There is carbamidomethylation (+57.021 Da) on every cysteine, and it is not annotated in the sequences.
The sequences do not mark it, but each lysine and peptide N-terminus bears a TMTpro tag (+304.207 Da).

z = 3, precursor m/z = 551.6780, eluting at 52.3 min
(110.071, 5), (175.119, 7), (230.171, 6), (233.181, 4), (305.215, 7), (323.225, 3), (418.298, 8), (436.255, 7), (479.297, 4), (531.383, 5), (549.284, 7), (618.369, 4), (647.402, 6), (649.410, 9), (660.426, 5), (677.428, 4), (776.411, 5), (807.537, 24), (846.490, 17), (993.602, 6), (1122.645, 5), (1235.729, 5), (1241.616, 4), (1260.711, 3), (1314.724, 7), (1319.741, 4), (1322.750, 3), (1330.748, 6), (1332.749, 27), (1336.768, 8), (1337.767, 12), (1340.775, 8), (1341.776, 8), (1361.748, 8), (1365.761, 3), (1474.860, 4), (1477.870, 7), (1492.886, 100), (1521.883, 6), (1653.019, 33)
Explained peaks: {"175.119": "y1", "807.537": "y4", "993.602": "y6", "1122.645": "y7", "1235.729": "y8", "618.369": "y8++", "418.298": "b1", "531.383": "b2", "660.426": "b3", "846.490": "b5", "677.428": "y3-NH3", "1653.019": "parent", "305.215": "tag ion"}
Sequence: LIEADISKR (near certain)
Molecular formula: C61[13C]14H131N15[15N]4O21
Precursor error: +0.2 ppm
Share of listed intensity explained: 32%
Bond coverage: 5 of 8
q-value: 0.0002
Taxon: Rattus norvegicus
Precursor neutral mass: 1652.012 Da

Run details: Organism of origin: Rattus norvegicus. The proteins underwent trypsin digestion. The spectra were recorded on Q Exactive HF.